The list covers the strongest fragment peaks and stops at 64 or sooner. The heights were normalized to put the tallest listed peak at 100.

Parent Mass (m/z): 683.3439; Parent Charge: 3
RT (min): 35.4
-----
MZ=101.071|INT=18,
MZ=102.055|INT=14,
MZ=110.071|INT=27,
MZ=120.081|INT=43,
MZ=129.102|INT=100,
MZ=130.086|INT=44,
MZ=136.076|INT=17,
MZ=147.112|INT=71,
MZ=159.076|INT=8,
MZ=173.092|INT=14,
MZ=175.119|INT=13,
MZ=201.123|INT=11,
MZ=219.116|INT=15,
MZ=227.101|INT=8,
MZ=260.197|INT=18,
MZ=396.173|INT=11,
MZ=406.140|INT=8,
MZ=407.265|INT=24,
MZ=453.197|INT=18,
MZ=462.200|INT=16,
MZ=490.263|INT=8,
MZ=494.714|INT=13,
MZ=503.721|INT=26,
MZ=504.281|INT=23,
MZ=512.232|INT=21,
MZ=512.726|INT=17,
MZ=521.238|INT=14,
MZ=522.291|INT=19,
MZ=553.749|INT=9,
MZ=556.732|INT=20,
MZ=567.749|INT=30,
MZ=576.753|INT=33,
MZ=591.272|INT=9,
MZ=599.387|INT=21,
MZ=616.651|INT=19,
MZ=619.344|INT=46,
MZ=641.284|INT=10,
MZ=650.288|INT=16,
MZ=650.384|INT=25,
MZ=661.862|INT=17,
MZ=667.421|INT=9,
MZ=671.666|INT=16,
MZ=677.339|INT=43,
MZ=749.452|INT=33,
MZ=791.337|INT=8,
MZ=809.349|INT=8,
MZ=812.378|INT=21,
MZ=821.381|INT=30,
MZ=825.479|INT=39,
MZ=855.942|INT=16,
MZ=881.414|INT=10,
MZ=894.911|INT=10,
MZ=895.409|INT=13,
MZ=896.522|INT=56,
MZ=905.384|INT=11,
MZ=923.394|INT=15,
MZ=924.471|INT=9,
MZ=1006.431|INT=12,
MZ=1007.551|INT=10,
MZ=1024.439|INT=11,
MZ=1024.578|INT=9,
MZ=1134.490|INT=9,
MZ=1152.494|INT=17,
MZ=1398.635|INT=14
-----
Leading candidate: EAHDRAENTQFVKDFLK
Certainty: firm, 99%
Modified residues: none
Chemical formula: C90H138N26O29
Calculated mass: 2047.0123 Da
Precursor error: -1.2 ppm
Intensity explained: 75%
Bond coverage: 12 of 16
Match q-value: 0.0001
Organism: Homo sapiens
Order taken from the database: E1-A2, D4-E7
Marked peaks:
Imm-Q: 101.071
a1: 102.055
Imm-H: 110.071
Imm-F: 120.081
y1-H2O: 129.102
y1-NH3: 130.086
y1: 147.112
a2: 173.092
y2: 260.197
b7-H2O++: 396.173
y3: 407.265
b8-H2O++: 453.197
b8++: 462.200
internal FVKD: 490.263
b9-H2O++: 503.721
y4-H2O: 504.281
b9++: 512.726
y4: 522.291
b10-H2O++: 567.749
b10++: 576.753
y15+++: 616.651
b11-H2O++: 641.284
b11++: 650.288
y5: 650.384
precursor-H2O+++: 677.339
y6: 749.452
b7-H2O: 791.337
b7: 809.349
b14-H2O++: 812.378
b14++: 821.381
y14++: 855.942
b15++: 894.911
b15++ isotope: 895.409
y7: 896.522
b8-H2O: 905.384
b8: 923.394
y15++: 924.471
b9-H2O: 1006.431
y8-NH3: 1007.551
b9: 1024.439
y8: 1024.578
b10-H2O: 1134.490
b10: 1152.494
b12: 1398.635

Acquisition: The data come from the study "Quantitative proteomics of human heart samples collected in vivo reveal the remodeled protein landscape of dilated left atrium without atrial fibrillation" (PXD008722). The sample derives from Homo sapiens. Recorded for this sample: material: right atrium biopsy; clinical group: mitral valve regurgitation; fraction: 4. The digesting enzyme was trypsin. The instrument in this experiment was Q Exactive; ions were fragmented by HCD.